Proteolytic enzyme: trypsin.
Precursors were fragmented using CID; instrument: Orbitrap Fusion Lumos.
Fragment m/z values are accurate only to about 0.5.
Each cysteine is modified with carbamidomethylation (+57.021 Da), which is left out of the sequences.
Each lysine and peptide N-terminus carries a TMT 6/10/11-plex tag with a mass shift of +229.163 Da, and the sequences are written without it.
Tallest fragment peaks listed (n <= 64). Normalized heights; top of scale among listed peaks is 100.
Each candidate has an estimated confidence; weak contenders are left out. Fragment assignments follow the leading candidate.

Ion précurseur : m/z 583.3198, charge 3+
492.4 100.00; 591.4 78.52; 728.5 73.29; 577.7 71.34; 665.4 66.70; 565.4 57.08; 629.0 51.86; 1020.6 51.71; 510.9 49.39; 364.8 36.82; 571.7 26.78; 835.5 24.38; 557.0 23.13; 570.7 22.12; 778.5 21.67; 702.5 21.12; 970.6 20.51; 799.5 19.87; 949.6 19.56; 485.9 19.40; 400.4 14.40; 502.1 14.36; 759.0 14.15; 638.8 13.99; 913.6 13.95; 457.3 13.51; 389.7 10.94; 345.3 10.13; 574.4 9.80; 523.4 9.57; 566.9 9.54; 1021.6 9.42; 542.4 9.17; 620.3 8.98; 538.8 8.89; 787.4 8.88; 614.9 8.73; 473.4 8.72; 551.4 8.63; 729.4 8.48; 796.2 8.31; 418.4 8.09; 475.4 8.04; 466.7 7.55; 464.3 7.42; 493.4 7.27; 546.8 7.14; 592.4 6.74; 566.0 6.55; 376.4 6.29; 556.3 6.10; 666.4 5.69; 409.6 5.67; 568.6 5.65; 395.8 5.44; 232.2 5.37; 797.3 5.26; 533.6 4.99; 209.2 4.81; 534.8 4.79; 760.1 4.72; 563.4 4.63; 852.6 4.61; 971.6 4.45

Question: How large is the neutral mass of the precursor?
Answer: 1746.938 Da, from (m/z − 1.00728) × 3.

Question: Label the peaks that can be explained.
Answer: 232.2 = y2 +GR | 345.3 = y3 +L | 492.4 = y4 +F | 591.4 = y5 +V | 728.5 = y6 +H | 364.8 = y6^2+ | 799.5 = y7 +A | 400.4 = y7^2+ | 913.6 = y8 +N | 457.3 = y8^2+ | 970.6 = y9 +G | 485.9 = y9^2+ | 542.4 = y10^2+ +L | 464.3 = b2 +AY | 551.4 = b3 +S | 665.4 = b4 +N | 778.5 = b5 +L | 835.5 = b6 +G | 949.6 = b7 +N | 1020.6 = b8 +A | 510.9 = b8^2+ | 629.0 = b10^2+ +HV | 702.5 = b11^2+ +F | 759.0 = b12^2+ +L | 787.4 = b13^2+ +G | 574.4 = y5-17 | 502.1 = b8-18^2+ | 523.4 = a3 | 475.4 = b7^2+ or y4-17 | 577.7 = prec-18^3+ | 493.4 = y4 isotope | 592.4 = y5 isotope | 666.4 = b4 isotope | 729.4 = y6 isotope | 971.6 = y9 isotope | 1021.6 = b8 isotope

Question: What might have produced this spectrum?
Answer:
- AYSNLGNAHVFLGR, firm, 99%

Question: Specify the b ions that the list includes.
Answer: b2, b3, b4, b5, b6, b7, b8, b10, b11, b12 and b13.

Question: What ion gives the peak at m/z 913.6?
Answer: The identity of the m/z 913.6 peak is y8: the last 8 residues (NAHVFLGR), charge 1+.

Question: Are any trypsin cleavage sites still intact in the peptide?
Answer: No site was missed.

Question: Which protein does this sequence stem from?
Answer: G-protein-signaling modulator 1 (GPSM1, Q86YR5), residues 251 to 264.